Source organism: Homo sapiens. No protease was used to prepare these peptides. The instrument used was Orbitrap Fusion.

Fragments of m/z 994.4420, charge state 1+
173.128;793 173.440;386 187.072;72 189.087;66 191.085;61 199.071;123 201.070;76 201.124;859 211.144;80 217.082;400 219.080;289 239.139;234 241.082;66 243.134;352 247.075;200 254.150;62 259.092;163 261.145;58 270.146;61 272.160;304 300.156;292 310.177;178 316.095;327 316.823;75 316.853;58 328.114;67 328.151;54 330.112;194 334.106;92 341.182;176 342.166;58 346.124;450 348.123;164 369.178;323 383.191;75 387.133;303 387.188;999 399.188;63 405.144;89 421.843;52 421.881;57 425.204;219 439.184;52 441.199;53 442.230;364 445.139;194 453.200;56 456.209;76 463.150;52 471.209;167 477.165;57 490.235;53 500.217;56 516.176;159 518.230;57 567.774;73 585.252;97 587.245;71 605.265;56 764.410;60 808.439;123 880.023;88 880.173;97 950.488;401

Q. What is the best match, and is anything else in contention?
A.
  SLADMSEEL (firm)

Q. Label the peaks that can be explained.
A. 387.188 is b(4), 201.124 is b(2), 173.128 is a(2), 346.124 is internal SEE, 243.134 is y(2)-H2O, 316.095 is internal DMS-H2O, 369.178 is b(4)-H2O, 272.160 is b(3), 300.156 is internal LAD, 330.112 is internal MSE-H2O, 348.123 is internal MSE, 334.106 is internal DMS, 405.144 is internal ADMS, 587.245 is b(6)-H2O, 328.114 is internal SEE-H2O, 261.145 is y(2), 518.230 is b(5), 477.165 is internal MSEE, 500.217 is b(5)-H2O, 605.265 is b(6), 490.235 is a(5), 463.150 is internal DMSE